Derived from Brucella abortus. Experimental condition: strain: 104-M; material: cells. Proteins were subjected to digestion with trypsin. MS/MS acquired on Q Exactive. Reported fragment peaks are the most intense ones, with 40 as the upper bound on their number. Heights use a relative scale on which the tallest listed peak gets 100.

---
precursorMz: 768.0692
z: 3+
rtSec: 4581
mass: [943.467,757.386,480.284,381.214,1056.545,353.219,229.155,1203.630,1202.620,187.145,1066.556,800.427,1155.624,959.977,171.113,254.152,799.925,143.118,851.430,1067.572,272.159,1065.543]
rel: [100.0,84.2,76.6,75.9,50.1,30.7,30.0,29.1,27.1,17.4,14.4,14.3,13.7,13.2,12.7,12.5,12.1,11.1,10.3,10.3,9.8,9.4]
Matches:
1. GLTIGFDPWLHTIYEAEALR - 90%
PTMs: none | Monoisotopic mass: 2301.1794 Da | Precursor mass error: +2.8 ppm | Share of listed intensity explained: 23% | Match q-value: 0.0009 | Protein match: Aminopeptidase P (BruAb1_1413, Q57C91) | Species: Brucella abortus
Assigned peaks:
- a2, 143.118
- b2, 171.113
- b3-H2O, 254.152
- b3, 272.159
- y13++, 799.925
- y13++ isotope, 800.427
- y7, 851.430
- y18++, 1066.556
- y10, 1202.620
- y10 isotope, 1203.630